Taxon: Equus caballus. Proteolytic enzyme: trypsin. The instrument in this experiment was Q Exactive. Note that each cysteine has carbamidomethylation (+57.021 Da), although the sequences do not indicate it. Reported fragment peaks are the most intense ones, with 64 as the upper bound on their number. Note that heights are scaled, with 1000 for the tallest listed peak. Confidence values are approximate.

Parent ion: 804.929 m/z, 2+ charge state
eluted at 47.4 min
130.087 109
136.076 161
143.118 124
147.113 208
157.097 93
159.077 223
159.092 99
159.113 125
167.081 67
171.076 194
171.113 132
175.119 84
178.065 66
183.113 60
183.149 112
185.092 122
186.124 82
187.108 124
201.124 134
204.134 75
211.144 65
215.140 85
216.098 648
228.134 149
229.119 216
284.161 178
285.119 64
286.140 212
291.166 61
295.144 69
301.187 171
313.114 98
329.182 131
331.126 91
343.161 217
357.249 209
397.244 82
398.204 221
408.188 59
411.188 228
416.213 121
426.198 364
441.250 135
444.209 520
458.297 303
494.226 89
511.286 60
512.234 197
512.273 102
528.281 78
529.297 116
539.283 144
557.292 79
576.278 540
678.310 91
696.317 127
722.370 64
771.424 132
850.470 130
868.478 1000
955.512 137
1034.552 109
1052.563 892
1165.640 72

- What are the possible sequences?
  - TGGLDLPSPPTDTPLK	99%

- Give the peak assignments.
  y1-NH3: 130.087
int. GL-CO: 143.118
y1: 147.113
int. PS-CO: 157.097
b2: 159.077
int. PS-H2O: 167.081
int. GL: 171.113
int. LP-CO: 183.149
int. PS: 185.092
int. LD-CO: 201.124
int. LP: 211.144
b3: 216.098
int. GGL: 228.134
int. LD: 229.119
int. GLD: 286.140
a4: 301.187
b4: 329.182
int. GGLD: 343.161
y3: 357.249
int. PPTD: 411.188
a5: 416.213
b5-H2O: 426.198
b5: 444.209
y4: 458.297
int. PPTDT: 512.234
a6: 529.297
b6-H2O: 539.283
b6: 557.292
y7: 771.424
y8-H2O: 850.470
y8: 868.478
y9: 955.512
y10-H2O: 1034.552
y10: 1052.563
y11: 1165.640

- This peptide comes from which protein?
  Procollagen C-endopeptidase enhancer (PCOLCE, F6WZ69), residues 423 to 438.

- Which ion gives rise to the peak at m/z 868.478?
  m/z 868.478 represents y8, namely the last 8 residues (PPTDTPLK), charge 1+.

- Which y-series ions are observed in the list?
  y1, y3, y4, y7, y8, y9, y10 and y11.